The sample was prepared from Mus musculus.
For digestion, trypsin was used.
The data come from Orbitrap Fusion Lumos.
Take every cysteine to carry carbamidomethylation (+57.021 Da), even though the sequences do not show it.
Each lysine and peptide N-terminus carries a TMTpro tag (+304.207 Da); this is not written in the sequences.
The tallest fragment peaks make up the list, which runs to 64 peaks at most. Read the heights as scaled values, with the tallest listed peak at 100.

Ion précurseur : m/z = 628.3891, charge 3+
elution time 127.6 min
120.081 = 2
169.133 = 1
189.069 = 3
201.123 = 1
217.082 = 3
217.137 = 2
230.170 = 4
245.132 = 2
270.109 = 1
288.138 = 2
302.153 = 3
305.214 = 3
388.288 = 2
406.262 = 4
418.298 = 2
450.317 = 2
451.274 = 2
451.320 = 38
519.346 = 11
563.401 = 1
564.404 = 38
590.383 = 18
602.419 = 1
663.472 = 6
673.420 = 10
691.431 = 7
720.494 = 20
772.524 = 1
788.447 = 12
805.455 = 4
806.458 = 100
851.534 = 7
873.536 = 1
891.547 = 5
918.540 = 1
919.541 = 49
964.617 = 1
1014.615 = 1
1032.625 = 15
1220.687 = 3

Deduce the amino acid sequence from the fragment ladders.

With a charge of 3+, the precursor at m/z 628.3891 amounts to 1882.145 Da as a neutral molecule.

y ladder from the C-terminus, baseline water + proton = 19.018:
y1 451.320: +432.302 = K(+304.21)
y2 564.404: +113.084 = L/I
y3 663.472: +99.068 = V
y4 720.494: +57.022 = G
y5 851.534: +131.040 = M
y6 964.617: +113.083 = L/I
The whole peptide (MH+) lies 918.54 above the last y ion, matching unidentified residues

b ions in order from the N-terminus, measured from a proton (1.007):
b1 406.262: +405.255 = T with the terminal +304.21
b2 519.346: +113.084 = L/I
b3 590.383: +71.037 = A
b4 691.431: +101.048 = T
b5 806.458: +115.027 = D
b6 919.541: +113.083 = L/I
b7 1032.625: +113.084 = L/I
b9 1220.687: +188.062 = a gap that fits G + M, or S + T (order open)
Interval from the last b ion to the full peptide (MH+ less H2O): 644.46 = unidentified residues

matched_peptide = TLATDILMGVLK; calculated_mass = 1882.146 Da. The ladders do not distinguish L from I.

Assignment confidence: 99%
Peak annotations:
int(MG)	189.069
int(TD)	217.082
int(LM-CO)	217.137
int(LM)	245.132
int(MGV)	288.138
int(LMG)	302.153
tag ion	305.214
b1	406.262
y1	451.320
b2	519.346
y2	564.404
b3	590.383
y3	663.472
b4-H2O	673.420
b4	691.431
y4	720.494
b5-H2O	788.447
b5	806.458
y5	851.534
a6	891.547
b6	919.541
y6	964.617
b7-H2O	1014.615
b7	1032.625
b9	1220.687